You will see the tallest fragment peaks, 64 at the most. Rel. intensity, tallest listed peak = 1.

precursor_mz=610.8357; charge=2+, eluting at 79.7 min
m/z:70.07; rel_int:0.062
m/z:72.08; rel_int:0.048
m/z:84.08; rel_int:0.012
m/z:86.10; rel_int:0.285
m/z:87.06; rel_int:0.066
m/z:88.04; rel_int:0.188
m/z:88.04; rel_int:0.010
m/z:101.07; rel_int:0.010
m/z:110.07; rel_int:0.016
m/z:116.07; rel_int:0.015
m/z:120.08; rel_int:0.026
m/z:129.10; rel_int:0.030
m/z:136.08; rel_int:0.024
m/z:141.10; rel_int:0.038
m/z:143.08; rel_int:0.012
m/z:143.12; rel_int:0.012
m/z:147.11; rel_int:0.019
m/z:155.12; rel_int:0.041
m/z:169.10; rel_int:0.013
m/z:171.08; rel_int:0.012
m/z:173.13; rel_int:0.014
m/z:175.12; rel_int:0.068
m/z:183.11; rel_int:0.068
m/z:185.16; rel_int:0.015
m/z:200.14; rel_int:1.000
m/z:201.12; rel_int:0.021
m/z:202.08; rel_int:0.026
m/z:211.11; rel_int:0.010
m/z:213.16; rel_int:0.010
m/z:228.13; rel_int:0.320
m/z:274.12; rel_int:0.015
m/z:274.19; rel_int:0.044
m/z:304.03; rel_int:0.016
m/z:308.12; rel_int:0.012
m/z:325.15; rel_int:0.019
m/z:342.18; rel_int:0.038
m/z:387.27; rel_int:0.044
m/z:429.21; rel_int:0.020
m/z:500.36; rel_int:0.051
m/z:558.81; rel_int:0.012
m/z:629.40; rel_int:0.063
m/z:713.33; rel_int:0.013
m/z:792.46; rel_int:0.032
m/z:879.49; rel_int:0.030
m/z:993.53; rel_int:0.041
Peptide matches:
1) NINSYELLVR	99%
Chemical formula: C54H89N15O17
Theoretical neutral mass: 1219.6561 Da
Intensity explained: 77%
Cleavages seen: 8 of 9
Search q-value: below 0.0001
Observed mass: 1219.657 Da
Stretches of unproven order: N1-I2
Matched peaks: {"y1": 175.12, "y2": 274.19, "y3": 387.27, "y4": 500.36, "y5": 629.40, "y6": 792.46, "y7": 879.49, "y8": 993.53, "b2": 228.13, "b3": 342.18, "b4": 429.21, "b2-NH3": 211.11, "b3-NH3": 325.15, "a1": 87.06, "a2": 200.14, "LV-CO internal": 185.16, "NS internal": 202.08, "LV internal": 213.16, "V immonium": 72.08, "L/I immonium": 86.10, "Y immonium": 136.08}

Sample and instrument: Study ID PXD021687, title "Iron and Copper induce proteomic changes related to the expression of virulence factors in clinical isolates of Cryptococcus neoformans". The sample was taken from Cryptococcus neoformans VNI. Sample conditions: strain: clinical isolate 2807 (VNI); material: cytoplasmic protein extract of yeast cells; medium: minimal medium. Protein cleavage by trypsin. Which instrument? Q Exactive HF.